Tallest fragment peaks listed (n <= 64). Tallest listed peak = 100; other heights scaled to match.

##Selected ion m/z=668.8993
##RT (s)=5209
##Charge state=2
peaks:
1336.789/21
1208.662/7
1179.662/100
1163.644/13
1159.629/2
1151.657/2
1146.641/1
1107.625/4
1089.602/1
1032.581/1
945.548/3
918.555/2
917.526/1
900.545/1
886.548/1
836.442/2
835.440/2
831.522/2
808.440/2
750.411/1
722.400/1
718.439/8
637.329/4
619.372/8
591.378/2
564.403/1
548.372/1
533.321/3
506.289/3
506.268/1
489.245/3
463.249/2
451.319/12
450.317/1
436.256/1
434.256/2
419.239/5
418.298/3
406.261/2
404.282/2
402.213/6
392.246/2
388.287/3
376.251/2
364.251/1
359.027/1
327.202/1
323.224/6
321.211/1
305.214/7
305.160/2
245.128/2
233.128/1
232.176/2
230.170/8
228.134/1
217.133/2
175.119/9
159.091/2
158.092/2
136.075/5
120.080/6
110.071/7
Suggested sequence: [TMTpro]-SGGIVISPFR 99%
Modifications: a TMTpro tag on the N-terminus
Elemental formula: C55[13C]7H102N14[15N]2O16
Bond coverage: 7 of 9
Observed mass: 1335.784 Da
Order not shown by the fragments: P8-F9
Annotated peaks:
120.080 → immonium F
158.092 → y1-NH3
175.119 → y1
228.134 → int. GGI
305.160 → y2-NH3
305.214 → intact tag
327.202 → int. GGIV
364.251 → a1
392.246 → b1
402.213 → y3-NH3
419.239 → y3
436.256 → y8-NH3++
489.245 → y4-NH3
506.268 → y4
506.289 → b3
591.378 → a4
619.372 → b4
718.439 → b5
831.522 → b6
900.545 → b7-H2O
918.555 → b7
945.548 → y9
1336.789 → p

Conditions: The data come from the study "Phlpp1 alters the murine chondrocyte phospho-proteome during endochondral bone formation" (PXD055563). The specimen is from Mus musculus. The sample: material: chondrocytes; extract: total protein (unenriched); fraction: 01. Cleaved with trypsin. Spectra from Orbitrap Fusion Lumos.